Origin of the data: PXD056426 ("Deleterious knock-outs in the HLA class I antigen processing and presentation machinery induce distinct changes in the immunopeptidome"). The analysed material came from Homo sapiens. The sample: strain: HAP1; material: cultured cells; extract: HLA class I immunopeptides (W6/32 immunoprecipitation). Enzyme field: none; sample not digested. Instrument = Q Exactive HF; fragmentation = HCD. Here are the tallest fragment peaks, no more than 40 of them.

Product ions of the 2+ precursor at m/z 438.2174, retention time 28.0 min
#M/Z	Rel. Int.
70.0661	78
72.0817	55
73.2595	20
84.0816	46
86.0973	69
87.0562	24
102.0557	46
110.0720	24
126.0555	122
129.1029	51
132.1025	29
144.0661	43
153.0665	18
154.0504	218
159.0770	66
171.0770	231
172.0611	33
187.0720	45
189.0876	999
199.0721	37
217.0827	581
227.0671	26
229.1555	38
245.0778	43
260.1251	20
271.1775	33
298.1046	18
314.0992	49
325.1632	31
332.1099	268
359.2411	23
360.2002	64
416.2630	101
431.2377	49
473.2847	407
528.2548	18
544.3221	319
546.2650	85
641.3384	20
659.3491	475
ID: SEDAGGARL (99%)
Molecular formula: C34H58N12O15; Calculated monoisotopic mass: 874.4145 Da; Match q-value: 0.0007
Peak annotations:
86.0973,immonium L/I
102.0557,immonium E
132.1025,y1
159.0770,int(DA-CO)
187.0720,int(DA)
189.0876,a2
199.0721,b2-H2O
217.0827,b2
227.0671,int(ED-H2O)
245.0778,int(ED)
271.1775,y2-NH3
314.0992,b3-H2O
332.1099,b3
359.2411,y3
416.2630,y4
473.2847,y5
544.3221,y6
641.3384,y7-H2O
659.3491,y7